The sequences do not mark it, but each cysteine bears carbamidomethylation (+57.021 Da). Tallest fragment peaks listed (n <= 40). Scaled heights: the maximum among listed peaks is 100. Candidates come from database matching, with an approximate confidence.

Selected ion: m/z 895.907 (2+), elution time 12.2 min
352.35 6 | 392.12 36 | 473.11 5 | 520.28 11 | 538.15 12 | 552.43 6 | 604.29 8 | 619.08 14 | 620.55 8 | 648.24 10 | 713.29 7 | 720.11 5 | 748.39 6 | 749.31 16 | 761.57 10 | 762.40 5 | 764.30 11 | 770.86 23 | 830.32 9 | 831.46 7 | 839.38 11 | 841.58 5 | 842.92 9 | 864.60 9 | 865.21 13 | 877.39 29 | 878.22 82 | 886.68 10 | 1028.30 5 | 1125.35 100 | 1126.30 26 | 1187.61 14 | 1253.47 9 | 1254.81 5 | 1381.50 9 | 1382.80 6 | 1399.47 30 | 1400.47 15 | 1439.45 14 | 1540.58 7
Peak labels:
392.12 y3
604.29 y5
764.30 y6
865.21 y7
1028.30 y8
1125.35 y9
1253.47 y10
1439.45 y12
720.11 y12^2
1540.58 y13
770.86 y13^2
839.38 y14^2
538.15 b5
1187.61 b10
1399.47 b12
830.32 y14-H2O^2
520.28 b5-H2O
648.24 b6-H2O
1381.50 b12-H2O
886.68 prec-H2O^2
1126.30 y9 iso1
1400.47 b12 iso1
Assignment: IHTGEKPYTCPDCGR (prob. 0.99)
Monoisotopic mass: 1789.7876 Da | Explained intensity: 62% | Order taken from the database: G4-E5, P11-D12, C13-R15

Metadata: Species of origin: Homo sapiens. Experimental condition: material: cultured cells; health: colorectal cancer; mixed cell lines: SW480 (non-metastatic) and SW620 (metastatic). Protein cleavage by trypsin. Instrument for these spectra: LTQ Orbitrap Velos. Fragments were measured at unit resolution, so match them within 0.5 m/z.